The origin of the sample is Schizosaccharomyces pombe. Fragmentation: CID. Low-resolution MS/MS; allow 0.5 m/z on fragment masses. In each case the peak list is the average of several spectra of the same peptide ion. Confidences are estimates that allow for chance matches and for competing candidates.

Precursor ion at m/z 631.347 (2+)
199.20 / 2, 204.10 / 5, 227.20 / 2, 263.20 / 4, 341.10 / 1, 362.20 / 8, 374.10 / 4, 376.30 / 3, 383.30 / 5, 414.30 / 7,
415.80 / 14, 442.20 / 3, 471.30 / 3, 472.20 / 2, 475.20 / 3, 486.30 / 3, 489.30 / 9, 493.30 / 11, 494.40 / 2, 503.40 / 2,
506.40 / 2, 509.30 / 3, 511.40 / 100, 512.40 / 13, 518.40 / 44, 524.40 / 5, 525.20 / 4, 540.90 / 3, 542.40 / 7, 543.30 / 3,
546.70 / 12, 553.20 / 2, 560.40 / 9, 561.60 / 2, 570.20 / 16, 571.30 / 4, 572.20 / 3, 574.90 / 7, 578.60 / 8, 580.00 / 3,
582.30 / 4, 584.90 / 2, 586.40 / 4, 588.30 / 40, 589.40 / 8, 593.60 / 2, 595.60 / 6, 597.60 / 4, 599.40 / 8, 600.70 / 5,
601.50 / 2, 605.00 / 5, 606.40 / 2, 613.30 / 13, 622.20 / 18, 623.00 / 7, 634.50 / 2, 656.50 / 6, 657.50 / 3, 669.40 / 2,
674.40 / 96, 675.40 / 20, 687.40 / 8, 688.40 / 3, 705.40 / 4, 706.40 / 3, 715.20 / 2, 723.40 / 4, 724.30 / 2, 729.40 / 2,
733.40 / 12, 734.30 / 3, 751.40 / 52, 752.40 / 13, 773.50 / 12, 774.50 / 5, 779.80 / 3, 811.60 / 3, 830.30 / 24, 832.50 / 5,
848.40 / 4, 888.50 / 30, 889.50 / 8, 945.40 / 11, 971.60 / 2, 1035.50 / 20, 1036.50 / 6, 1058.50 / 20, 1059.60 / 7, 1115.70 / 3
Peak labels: 199.20 [a2], 204.10 [y2], 227.20 [b2], 414.30 [y4], 471.30 [b4-H2O], 489.30 [b4], 493.30 [y5-H2O], 511.40 [y5], 512.40 [y5 isotope], 518.40 [y9++], 588.30 [b5], 589.40 [b5 isotope], 622.20 [precursor-H2O++], 674.40 [y6], 675.40 [y6 isotope], 723.40 [a6], 733.40 [b6-H2O], 734.30 [b6-H2O isotope], 751.40 [b6], 752.40 [b6 isotope], 773.50 [y7], 774.50 [y7 isotope], 848.40 [b7], 888.50 [y8], 889.50 [y8 isotope], 945.40 [b8], 1035.50 [y9], 1036.50 [y9 isotope], 1058.50 [b9], 1059.60 [b9 isotope], 1115.70 [b10]
Rank 1: LLM[Oxidation]DVYPPLGK (secure, 99%)
Molecular formula: C59H96N12O16S | Matched intensity: 68% | From protein: Dolichyl-phosphate-mannose--protein mannosyltransferase 1 (ogm1, O13898) | Stretches of unproven order: none